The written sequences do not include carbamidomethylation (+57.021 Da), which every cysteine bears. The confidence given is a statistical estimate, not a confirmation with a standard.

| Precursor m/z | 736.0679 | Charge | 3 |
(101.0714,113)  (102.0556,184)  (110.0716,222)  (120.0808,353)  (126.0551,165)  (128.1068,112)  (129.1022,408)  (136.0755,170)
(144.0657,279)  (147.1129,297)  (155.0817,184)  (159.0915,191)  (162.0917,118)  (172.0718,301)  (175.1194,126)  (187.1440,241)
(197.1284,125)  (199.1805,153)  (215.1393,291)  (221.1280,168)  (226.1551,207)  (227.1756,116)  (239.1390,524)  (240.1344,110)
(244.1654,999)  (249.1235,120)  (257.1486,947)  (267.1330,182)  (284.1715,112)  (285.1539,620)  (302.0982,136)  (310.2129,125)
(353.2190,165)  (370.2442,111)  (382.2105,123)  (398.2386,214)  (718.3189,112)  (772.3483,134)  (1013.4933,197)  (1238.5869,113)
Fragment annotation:
- imm Q, 101.0714
- imm E, 102.0556
- imm H, 110.0716
- imm F, 120.0808
- y1-H2O, 129.1022
- a1, 144.0657
- y1, 147.1129
- y2-H2O, 226.1551
- y2, 244.1654
- a2, 257.1486
- b2-H2O, 267.1330
- int. QGV, 285.1539
- int. LQGV, 398.2386
Sequence: [+42.0106]-EILTLLQGVHQGAGFQDIPK
Confidence: 60%
Other contenders: none found
Observed mass: 2205.182 Da

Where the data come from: This one is from Homo sapiens. Proteins were subjected to digestion with trypsin. How were the ions fragmented? By HCD.